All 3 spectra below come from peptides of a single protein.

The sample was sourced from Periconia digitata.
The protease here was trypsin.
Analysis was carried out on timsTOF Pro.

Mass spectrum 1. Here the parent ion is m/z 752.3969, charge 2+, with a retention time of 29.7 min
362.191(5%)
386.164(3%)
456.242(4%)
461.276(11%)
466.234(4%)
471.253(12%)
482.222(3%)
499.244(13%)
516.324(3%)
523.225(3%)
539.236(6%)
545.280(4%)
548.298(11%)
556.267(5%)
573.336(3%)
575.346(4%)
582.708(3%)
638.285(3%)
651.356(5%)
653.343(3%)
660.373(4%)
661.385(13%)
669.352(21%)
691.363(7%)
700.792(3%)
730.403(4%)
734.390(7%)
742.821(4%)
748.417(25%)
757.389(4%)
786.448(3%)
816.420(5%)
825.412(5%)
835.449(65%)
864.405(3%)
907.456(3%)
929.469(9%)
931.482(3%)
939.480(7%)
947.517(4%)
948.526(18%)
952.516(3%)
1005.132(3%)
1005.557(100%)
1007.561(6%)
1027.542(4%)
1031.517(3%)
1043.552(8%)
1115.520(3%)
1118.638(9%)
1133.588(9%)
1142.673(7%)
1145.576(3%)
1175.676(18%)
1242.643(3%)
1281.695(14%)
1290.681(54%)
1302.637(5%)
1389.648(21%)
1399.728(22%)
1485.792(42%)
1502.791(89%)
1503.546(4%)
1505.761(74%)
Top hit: NVN(+0.98)GLGLSSISSQVK
Match confidence: 0.99
Ions assigned: 386.164 b4 | 461.276 y4 | 471.253 a5 | 482.222 b5-NH3 | 499.244 b5 | 539.236 b6-NH3 | 548.298 y5 | 556.267 b6 | 651.356 b7-H2O | 661.385 y6 | 669.352 b7 | 730.403 y7-H2O | 748.417 y7 | 825.412 b9-H2O | 835.449 y8 | 939.480 b10-NH3 | 948.526 y9 | 1005.557 y10 | 1043.552 b11 | 1118.638 y11 | 1175.676 y12 | 1290.681 y13

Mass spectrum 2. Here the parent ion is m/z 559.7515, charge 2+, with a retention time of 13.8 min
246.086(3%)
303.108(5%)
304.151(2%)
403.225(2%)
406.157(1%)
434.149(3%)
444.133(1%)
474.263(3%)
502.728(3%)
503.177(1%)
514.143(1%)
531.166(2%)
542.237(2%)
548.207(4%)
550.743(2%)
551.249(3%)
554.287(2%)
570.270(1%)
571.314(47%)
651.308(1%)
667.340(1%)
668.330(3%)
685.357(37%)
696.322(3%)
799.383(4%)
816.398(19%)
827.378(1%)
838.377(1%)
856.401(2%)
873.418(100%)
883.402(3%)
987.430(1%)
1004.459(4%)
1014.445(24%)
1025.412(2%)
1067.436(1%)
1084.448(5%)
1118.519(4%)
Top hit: NMGMNPAVER
Match confidence: 0.99
Ions assigned: 246.086 b2 | 303.108 b3 | 403.225 y3 | 406.157 a4 | 434.149 b4 | 474.263 y4 | 502.728 y9^2 | 531.166 b5-NH3 | 550.743 precursor-H2O^2 | 554.287 y5-NH3 | 571.314 y5 | 667.340 y6-H2O | 668.330 y6-NH3 | 685.357 y6 | 816.398 y7 | 856.401 y8-NH3 | 873.418 y8 | 987.430 y9-NH3 | 1004.459 y9

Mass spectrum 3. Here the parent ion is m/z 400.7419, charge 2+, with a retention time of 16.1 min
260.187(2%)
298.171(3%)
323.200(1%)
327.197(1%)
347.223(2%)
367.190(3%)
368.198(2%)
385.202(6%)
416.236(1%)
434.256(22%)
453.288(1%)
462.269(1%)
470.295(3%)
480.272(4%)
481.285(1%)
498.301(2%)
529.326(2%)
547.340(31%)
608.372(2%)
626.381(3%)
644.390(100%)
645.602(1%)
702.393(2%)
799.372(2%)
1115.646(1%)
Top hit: GVPLSSIK
Match confidence: 0.98
Ions assigned: 347.223 y3 | 434.256 y4 | 529.326 y5-H2O | 547.340 y5 | 626.381 y6-H2O | 644.390 y6

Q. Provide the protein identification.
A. Acetyltransferase component of pyruvate dehydrogenase complex (PDIGIT_LOCUS283, A0A9W4U2Q0).

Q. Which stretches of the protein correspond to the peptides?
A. GVPLSSIK (216-223), NVNGLGLSSISSQVK (366-380), NMGMNPAVER (405-414).

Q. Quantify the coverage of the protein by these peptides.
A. The covered part amounts to 33 of 490 residues (7%).